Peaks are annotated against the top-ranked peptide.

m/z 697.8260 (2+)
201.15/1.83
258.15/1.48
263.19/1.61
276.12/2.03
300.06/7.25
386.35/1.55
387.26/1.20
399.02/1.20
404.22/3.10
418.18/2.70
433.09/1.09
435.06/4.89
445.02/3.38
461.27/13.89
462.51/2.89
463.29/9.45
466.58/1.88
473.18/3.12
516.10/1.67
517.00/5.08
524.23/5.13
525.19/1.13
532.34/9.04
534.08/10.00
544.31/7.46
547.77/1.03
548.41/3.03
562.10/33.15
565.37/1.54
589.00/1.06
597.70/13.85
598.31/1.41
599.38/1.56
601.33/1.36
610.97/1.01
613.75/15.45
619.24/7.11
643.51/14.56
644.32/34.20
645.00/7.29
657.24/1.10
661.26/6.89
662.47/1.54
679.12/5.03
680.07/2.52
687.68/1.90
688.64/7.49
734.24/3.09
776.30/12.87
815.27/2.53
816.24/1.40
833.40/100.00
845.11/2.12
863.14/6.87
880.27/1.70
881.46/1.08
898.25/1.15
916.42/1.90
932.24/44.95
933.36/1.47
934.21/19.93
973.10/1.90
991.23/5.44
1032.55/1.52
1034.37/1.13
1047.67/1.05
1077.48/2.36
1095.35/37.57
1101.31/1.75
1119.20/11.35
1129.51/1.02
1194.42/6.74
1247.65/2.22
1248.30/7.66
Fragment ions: {"276.12": "y(2) +EK", "404.22": "y(3) +Q", "461.27": "y(4) +G", "532.34": "y(5) +A", "661.26": "y(6) +E", "776.30": "y(7) +D", "833.40": "y(8) +G", "932.24": "y(9) +V", "1095.35": "y(10) +Y", "548.41": "y(10)^2", "1194.42": "y(11) +V", "597.70": "y(11)^2", "300.06": "b(3) +AEV", "463.29": "b(4) +Y", "562.10": "b(5) +V", "619.24": "b(6) +G", "734.24": "b(7) +D", "863.14": "b(8) +E", "934.21": "b(9) +A", "991.23": "b(10) +G", "1119.20": "b(11) +Q", "1248.30": "b(12) +E", "815.27": "y(8)-H2O", "1077.48": "y(10)-H2O", "445.02": "b(4)-H2O", "544.31": "b(5)-H2O", "845.11": "b(8)-H2O", "435.06": "a(4)", "534.08": "a(5)", "688.64": "p-H2O^2", "933.36": "y(9) M+1"}
Proposed sequence: AEVYVGDEAGQEK (confident)
Formula: C59H91N15O24; Monoisotopic mass: 1393.6361 Da; Explained intensity: 74%; Bond coverage: 11 of 12; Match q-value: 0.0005; Order not shown by the fragments: A1-E2

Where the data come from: The biological material was derived from Oryza sativa. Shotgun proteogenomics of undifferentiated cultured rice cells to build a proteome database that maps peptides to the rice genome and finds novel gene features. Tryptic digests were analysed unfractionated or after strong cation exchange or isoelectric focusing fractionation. Recorded for this sample: material: undifferentiated cultured cells; extract: tryptic digest; fraction: SCX fraction 1. The peptides result from digestion with trypsin. The experiment used LTQ Orbitrap as its mass spectrometer. MS2 resolution: low (0.5 m/z tolerance).